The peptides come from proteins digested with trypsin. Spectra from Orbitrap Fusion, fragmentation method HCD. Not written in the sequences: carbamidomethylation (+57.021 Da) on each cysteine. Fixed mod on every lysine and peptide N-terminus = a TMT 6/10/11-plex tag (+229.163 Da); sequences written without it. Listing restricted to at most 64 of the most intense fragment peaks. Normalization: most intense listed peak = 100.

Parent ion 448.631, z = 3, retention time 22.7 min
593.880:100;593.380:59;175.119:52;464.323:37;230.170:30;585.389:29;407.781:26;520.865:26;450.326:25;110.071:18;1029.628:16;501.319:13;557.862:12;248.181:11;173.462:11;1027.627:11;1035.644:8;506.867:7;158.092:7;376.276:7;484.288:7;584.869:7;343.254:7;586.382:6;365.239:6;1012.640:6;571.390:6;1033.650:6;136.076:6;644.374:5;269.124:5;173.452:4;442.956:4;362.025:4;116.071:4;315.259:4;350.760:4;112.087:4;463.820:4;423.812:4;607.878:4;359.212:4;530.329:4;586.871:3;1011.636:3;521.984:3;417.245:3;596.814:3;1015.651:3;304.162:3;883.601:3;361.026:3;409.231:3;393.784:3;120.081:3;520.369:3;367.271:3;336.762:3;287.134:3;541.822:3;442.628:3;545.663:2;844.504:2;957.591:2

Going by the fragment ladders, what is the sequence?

A precursor at m/z 448.631 with charge 3+ means a neutral mass of 1342.871 Da.

y ladder, read from the C-terminal end, beginning with water plus a proton (19.018):
y1 175.119: +156.101 = R
y2 304.162: +129.043 = E
y3 417.245: +113.083 = L/I
y4 530.329: +113.084 = L/I
y5 644.374: +114.045 = N
From the final y ion to the whole peptide (MH+): 699.50 = a gap that may be K(+229.16) + L/I, after taking off the terminal +229.16 (this step gives no order)

Putting the steps together: <gap 699.50>NLLER. This is not a full sequence. L = Leu or Ile.

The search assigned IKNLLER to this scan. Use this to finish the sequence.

699.50 Da is (+229.16)-IK(+229.16), whose residues add up to 699.505.
Calculated mass 1342.870 Da; observed 1342.871 Da.

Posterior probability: 98%
Peak identities: y1 = 175.119, y2 = 304.162, y3 = 417.245, y4 = 530.329, y5 = 644.374, y6^2+ = 501.319, b1 = 343.254, b2^2+ = 350.760, b3^2+ = 407.781, b4^2+ = 464.323, b5^2+ = 520.865, b6^2+ = 585.389, y1-17 = 158.092, y2-17 = 287.134, a1 = 315.259, prec-18^3+ = 442.628, prec-17^3+ = 442.956, imm(R-17) = 112.087, tag ion = 230.170